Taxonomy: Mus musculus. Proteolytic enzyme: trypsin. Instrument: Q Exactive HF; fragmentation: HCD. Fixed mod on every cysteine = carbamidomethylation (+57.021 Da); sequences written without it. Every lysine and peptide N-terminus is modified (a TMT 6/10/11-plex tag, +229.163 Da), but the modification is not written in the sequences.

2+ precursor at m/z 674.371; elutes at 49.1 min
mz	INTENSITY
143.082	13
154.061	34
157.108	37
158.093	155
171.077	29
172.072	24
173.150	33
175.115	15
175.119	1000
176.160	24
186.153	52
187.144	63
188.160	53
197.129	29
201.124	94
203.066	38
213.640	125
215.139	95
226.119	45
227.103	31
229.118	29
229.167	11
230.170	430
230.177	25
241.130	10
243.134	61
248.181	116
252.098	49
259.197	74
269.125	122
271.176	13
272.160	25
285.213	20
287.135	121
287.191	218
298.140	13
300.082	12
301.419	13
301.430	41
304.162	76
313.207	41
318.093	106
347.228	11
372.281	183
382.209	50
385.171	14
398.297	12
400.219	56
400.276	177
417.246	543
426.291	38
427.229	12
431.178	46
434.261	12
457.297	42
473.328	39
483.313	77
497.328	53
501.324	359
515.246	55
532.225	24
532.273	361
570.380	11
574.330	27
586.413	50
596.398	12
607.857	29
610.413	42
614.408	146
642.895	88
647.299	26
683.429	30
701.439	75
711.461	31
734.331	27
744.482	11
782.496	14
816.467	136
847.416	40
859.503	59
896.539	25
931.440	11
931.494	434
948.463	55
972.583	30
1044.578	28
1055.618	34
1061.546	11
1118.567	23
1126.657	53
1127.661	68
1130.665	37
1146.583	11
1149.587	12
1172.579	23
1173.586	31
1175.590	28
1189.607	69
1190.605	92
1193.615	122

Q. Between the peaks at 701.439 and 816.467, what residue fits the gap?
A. It works out to 115.028, which fits aspartate (D) (residue mass 115.027).

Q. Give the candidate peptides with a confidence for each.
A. GLTLSDDLER [very strong]

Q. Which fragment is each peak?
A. y(1)+ 175.119 | y(2)+ 304.162 | y(3)+ 417.246 | y(4)+ 532.273 | y(5)+ 647.299 | y(6)+ 734.331 | y(7)+ 847.416 | y(8)+ 948.463 | y(9)+ 1061.546 | b(1)+ 287.191 | b(2)+ 400.276 | b(3)+ 501.324 | b(4)+ 614.408 | b(5)+ 701.439 | b(6)+ 816.467 | b(7)+ 931.494 | b(8)+ 1044.578 | y(1)-H2O+ 157.108 | y(1)-NH3+ 158.093 | y(2)-NH3+ 287.135 | y(3)-NH3+ 400.219 | y(4)-NH3+ 515.246 | y(8)-NH3+ 931.440 | b(3)-H2O+ 483.313 | b(4)-H2O+ 596.398 | b(5)-H2O+ 683.429 | a(1)+ 259.197 | a(2)+ 372.281 | a(3)+ 473.328 | a(4)+ 586.413 | int LT-CO 187.144 | int LT-H2O 197.129 | int LS 201.124 | int SD 203.066 | int LT 215.139 | int DL 229.118 | int LE 243.134 | int SDD-H2O 300.082 | int SDD 318.093 | int LSDD 431.178 | intact tag 230.170

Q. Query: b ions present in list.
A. b1, b2, b3, b4, b5, b6, b7 and b8.

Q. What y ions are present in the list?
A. y1, y2, y3, y4, y5, y6, y7, y8 and y9.